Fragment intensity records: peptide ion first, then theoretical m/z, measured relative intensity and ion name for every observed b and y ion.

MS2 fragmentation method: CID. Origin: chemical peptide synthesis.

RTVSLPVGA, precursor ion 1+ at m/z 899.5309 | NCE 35
(343.198 26) (y(4))
(357.224 5) (b(3))
(444.257 27) (b(4))
(456.282 7) (y(5))
(557.341 35) (b(5))
(642.382 1) (y(7))
(654.393 5) (b(6))
(753.462 20) (b(7))
(810.483 100) (b(8))

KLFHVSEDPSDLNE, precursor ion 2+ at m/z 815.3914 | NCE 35
(242.186 1) (b(2))
(262.103 5) (y(2))
(375.187 5) (y(3))
(389.255 3) (b(3))
(421.232 1) (b(7)++)
(490.214 2) (y(4))
(526.314 10) (b(4))
(527.272 9) (b(9)++)
(570.788 3) (b(10)++)
(577.246 1) (y(5))
(621.268 2) (y(11)++)
(625.382 30) (b(5))
(628.301 18) (b(11)++)
(674.299 90) (y(6))
(684.843 43) (b(12)++)
(694.802 2) (y(12)++)
(712.414 6) (b(6))
(741.865 98) (b(13)++)
(751.344 8) (y(13)++)
(789.326 14) (y(7))
(841.457 17) (b(7))
(918.369 2) (y(8))
(956.484 100) (b(8))
(1005.401 16) (y(9))
(1053.536 2) (b(9))
(1104.469 6) (y(10))
(1140.568 7) (b(10))
(1241.528 6) (y(11))
(1255.595 22) (b(11))
(1368.679 17) (b(12))
(1388.596 2) (y(12))
(1482.722 1) (b(13))
(1501.681 1) (y(13))

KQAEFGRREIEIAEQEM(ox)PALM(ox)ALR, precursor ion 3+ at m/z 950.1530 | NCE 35
(310.183 2) (y(5)++)
(328.198 1) (b(3))
(331.169 1) (b(6)++)
(359.240 4) (y(3))
(394.228 4) (y(7)++)
(409.219 1) (b(7)++)
(457.241 6) (b(4))
(487.270 12) (b(8)++)
(506.276 4) (y(4))
(532.267 1) (y(9)++)
(551.791 44) (b(9)++)
(596.297 3) (y(10)++)
(604.309 6) (b(5))
(608.333 8) (b(10)++)
(619.360 7) (y(5))
(660.818 1) (y(11)++)
(661.330 2) (b(6))
(672.855 91) (b(11)++)
(690.397 6) (y(6))
(696.336 3) (y(12)++)
(729.397 30) (b(12)++)
(752.879 4) (y(13)++)
(764.915 33) (b(13)++)
(787.449 34) (y(7))
(817.400 14) (y(14)++)
(817.432 14) (b(7))
(829.436 99) (b(14)++)
(873.942 8) (y(15)++)
(893.466 74) (b(15)++)
(934.485 39) (y(8))
(938.463 34) (y(16)++)
(957.987 100) (b(16)++)
(973.533 3) (b(8))
(1031.505 45) (b(17)++)
(1063.527 29) (y(9))
(1080.031 7) (b(18)++)
(1094.564 6) (y(18)++)
(1102.575 2) (b(9))
(1115.550 18) (b(19)++)
(1172.092 8) (b(20)++)
(1191.586 25) (y(10))
(1196.609 27) (y(20)++)
(1215.659 4) (b(10))
(1245.609 10) (b(21)++)
(1261.130 3) (y(21)++)
(1281.128 4) (b(22)++)
(1296.649 7) (y(22)++)
(1320.629 9) (y(11))
(1337.670 21) (b(23)++)
(1344.702 4) (b(11))
(1360.678 2) (y(23)++)
(1391.666 4) (y(12))
(1457.786 1) (b(12))
(1504.750 8) (y(13))
(1528.823 2) (b(13))
(1633.792 1) (y(14))
(1657.866 1) (b(14))
(1746.876 2) (y(15))
(1875.919 1) (y(16))
(1914.967 1) (b(16))

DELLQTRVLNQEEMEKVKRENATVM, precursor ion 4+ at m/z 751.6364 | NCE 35
(245.077 16) (b(2))
(249.127 1) (y(2))
(316.836 1) (y(8)+++)
(350.174 1) (y(3))
(358.161 16) (b(3))
(392.557 1) (y(10)+++)
(410.703 1) (y(7)++)
(421.212 1) (y(4))
(428.730 3) (b(7)++)
(435.571 1) (y(11)+++)
(471.245 7) (b(4))
(478.264 3) (b(8)++)
(479.251 1) (y(12)+++)
(522.266 1) (y(13)+++)
(524.284 1) (y(9)++)
(534.806 2) (b(9)++)
(535.254 1) (y(5))
(565.280 1) (y(14)+++)
(588.332 3) (y(10)++)
(591.828 2) (b(10)++)
(599.304 3) (b(5))
(607.966 2) (y(15)+++)
(645.980 4) (y(16)+++)
(652.853 2) (y(11)++)
(655.857 3) (b(11)++)
(664.297 2) (y(6))
(683.675 7) (y(17)+++)
(700.351 1) (b(6))
(718.373 5) (y(12)++)
(720.378 5) (b(12)++)
(768.731 10) (y(19)+++)
(780.750 1) (b(19)+++)
(782.895 8) (y(13)++)
(784.899 1) (b(13)++)
(802.414 36) (y(20)+++)
(820.398 1) (y(7))
(823.764 2) (b(20)+++)
(845.100 100) (y(21)+++)
(847.416 15) (y(14)++)
(850.420 1) (b(14)++)
(856.452 5) (b(7))
(861.778 2) (b(21)+++)
(885.457 6) (b(22)+++)
(911.445 7) (y(15)++)
(914.941 21) (b(15)++)
(920.490 5) (y(23)+++)
(948.493 3) (y(8))
(955.521 7) (b(8))
(963.504 1) (y(24)+++)
(968.467 37) (y(16)++)
(978.988 1) (b(16)++)
(1025.009 11) (y(17)++)
(1028.523 1) (b(17)++)
(1047.562 1) (y(9))
(1068.605 3) (b(9))
(1074.543 4) (y(18)++)
(1092.570 1) (b(18)++)
(1152.594 1) (y(19)++)
(1170.621 1) (b(19)++)
(1175.656 1) (y(10))
(1182.648 1) (b(10))
(1235.142 1) (b(20)++)
(1304.699 1) (y(11))
(1310.706 1) (b(11))
(1323.689 1) (y(22)++)
(1439.749 1) (b(12))
(1828.875 1) (b(15))

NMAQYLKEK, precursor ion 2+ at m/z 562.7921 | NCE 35
(246.091 28) (b(2))
(259.171 4) (y(4)++)
(276.155 12) (y(2))
(317.128 24) (b(3))
(404.250 17) (y(3))
(425.218 3) (b(7)++)
(440.250 22) (y(7)++)
(445.186 9) (b(4))
(489.739 17) (b(8)++)
(505.771 51) (y(8)++)
(517.334 22) (y(4))
(608.250 12) (b(5))
(680.398 41) (y(5))
(721.334 14) (b(6))
(808.456 44) (y(6))
(849.429 6) (b(7))
(879.493 100) (y(7))
(978.471 23) (b(8))
(1010.534 2) (y(8))

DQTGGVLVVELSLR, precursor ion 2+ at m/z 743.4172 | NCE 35
(244.093 8) (b(2))
(288.203 12) (y(2))
(345.140 4) (b(3))
(375.235 23) (y(3))
(402.162 1) (b(4))
(408.253 1) (y(7)++)
(459.183 4) (b(5))
(488.319 22) (y(4))
(514.329 1) (y(9)++)
(558.252 28) (b(6))
(571.351 1) (y(11)++)
(617.362 44) (y(5))
(621.874 10) (y(12)++)
(671.336 22) (b(7))
(716.430 86) (y(6))
(770.404 31) (b(8))
(815.499 52) (y(7))
(869.473 25) (b(9))
(928.583 100) (y(8))
(998.515 16) (b(10))
(1027.651 11) (y(9))
(1084.672 14) (y(10))
(1111.599 28) (b(11))
(1141.694 32) (y(11))
(1198.631 17) (b(12))
(1242.742 38) (y(12))
(1311.715 2) (b(13))

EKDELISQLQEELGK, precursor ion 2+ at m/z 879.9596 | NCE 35
(258.145 1) (b(2))
(317.218 5) (y(3))
(373.172 3) (b(3))
(446.261 7) (y(4))
(472.240 1) (b(8)++)
(502.214 3) (b(4))
(516.272 1) (y(9)++)
(575.304 8) (y(5))
(592.812 1) (b(10)++)
(615.298 4) (b(5))
(629.356 2) (y(11)++)
(657.333 1) (b(11)++)
(693.877 3) (y(12)++)
(703.362 13) (y(6))
(728.383 19) (b(6))
(751.391 1) (y(13)++)
(778.396 2) (b(13)++)
(806.907 6) (b(14)++)
(815.415 19) (b(7))
(815.438 19) (y(14)++)
(816.446 28) (y(7))
(943.473 6) (b(8))
(944.505 12) (y(8))
(1031.537 100) (y(9))
(1056.557 6) (b(9))
(1144.621 38) (y(10))
(1184.616 6) (b(10))
(1257.705 12) (y(11))
(1313.658 7) (b(11))
(1386.747 9) (y(12))
(1442.701 7) (b(12))
(1501.774 9) (y(13))
(1555.785 6) (b(13))
(1612.807 3) (b(14))

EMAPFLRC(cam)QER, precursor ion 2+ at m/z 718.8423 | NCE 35
(261.090 3) (b(2))
(304.162 2) (y(2))
(332.127 1) (b(3))
(374.680 1) (y(5)++)
(423.221 1) (b(7)++)
(429.180 2) (b(4))
(431.222 1) (y(6)++)
(432.220 2) (y(3))
(503.236 1) (b(8)++)
(553.282 17) (y(8)++)
(576.249 1) (b(5))
(588.801 10) (y(9)++)
(592.251 14) (y(4))
(631.786 1) (b(10)++)
(654.321 100) (y(10)++)
(689.333 5) (b(6))
(748.352 1) (y(5))
(845.434 10) (b(7))
(861.436 1) (y(6))
(1005.464 2) (b(8))
(1008.504 1) (y(7))
(1105.557 2) (y(8))
(1133.523 6) (b(9))
(1262.566 24) (b(10))
(1307.635 1) (y(10))

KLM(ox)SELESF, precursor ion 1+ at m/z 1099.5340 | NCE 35
(382.161 1) (y(3))
(389.222 5) (b(3))
(476.254 4) (b(4))
(495.245 1) (y(4))
(605.296 22) (b(5))
(624.288 2) (y(5))
(711.320 1) (y(6))
(718.380 36) (b(6))
(847.423 100) (b(7))
(858.355 6) (y(7))
(934.455 82) (b(8))
(971.439 9) (y(8))

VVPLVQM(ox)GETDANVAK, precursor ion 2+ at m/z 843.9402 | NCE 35
(296.197 1) (b(3))
(317.218 1) (y(3))
(409.281 1) (b(4))
(424.211 1) (y(8)++)
(431.261 1) (y(4))
(502.298 1) (y(5))
(508.349 2) (b(5))
(526.240 1) (y(10)++)
(590.269 1) (y(11)++)
(617.325 1) (y(6))
(636.408 1) (b(6))
(639.803 1) (y(12)++)
(696.345 1) (y(13)++)
(718.373 2) (y(7))
(744.872 100) (y(14)++)
(783.443 2) (b(7))
(794.406 1) (y(15)++)
(847.416 1) (y(8))
(904.437 3) (y(9))
(969.507 1) (b(9))
(1051.472 2) (y(10))
(1070.555 1) (b(10))
(1179.531 4) (y(11))
(1185.582 1) (b(11))
(1256.619 1) (b(12))
(1278.599 2) (y(12))
(1370.662 1) (b(13))
(1391.683 1) (y(13))
(1469.730 2) (b(14))
(1488.736 1) (y(14))
(1540.768 1) (b(15))

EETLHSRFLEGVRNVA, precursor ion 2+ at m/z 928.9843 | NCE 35
(303.166 1) (y(3))
(360.140 1) (b(3))
(429.246 1) (y(8)++)
(459.267 5) (y(4))
(473.224 1) (b(4))
(500.746 1) (b(8)++)
(557.288 1) (b(9)++)
(558.336 2) (y(5))
(610.283 5) (b(5))
(615.357 53) (y(6))
(621.809 2) (b(10)++)
(624.346 3) (y(11)++)
(650.320 5) (b(11)++)
(692.876 6) (y(12)++)
(697.315 5) (b(6))
(699.854 3) (b(12)++)
(744.400 7) (y(7))
(749.418 7) (y(13)++)
(777.905 20) (b(13)++)
(799.942 100) (y(14)++)
(834.926 23) (b(14)++)
(853.416 11) (b(7))
(857.484 10) (y(8))
(864.463 87) (y(15)++)
(884.460 30) (b(15)++)
(1000.485 3) (b(8))
(1004.552 17) (y(9))
(1113.569 10) (b(9))
(1160.653 2) (y(10))
(1242.611 50) (b(10))
(1247.686 2) (y(11))
(1299.633 4) (b(11))
(1384.744 1) (y(12))
(1398.701 7) (b(12))
(1497.828 1) (y(13))
(1554.802 1) (b(13))
(1598.876 1) (y(14))
(1668.845 1) (b(14))
(1727.919 1) (y(15))

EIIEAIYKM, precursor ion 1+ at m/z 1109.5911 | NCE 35
(356.218 6) (b(3))
(441.217 11) (y(3))
(485.261 7) (b(4))
(554.301 10) (y(4))
(556.298 100) (b(5))
(625.338 22) (y(5))
(669.382 63) (b(6))
(754.380 12) (y(6))
(832.445 38) (b(7))
(867.464 11) (y(7))
(960.540 8) (b(8))
(980.549 5) (y(8))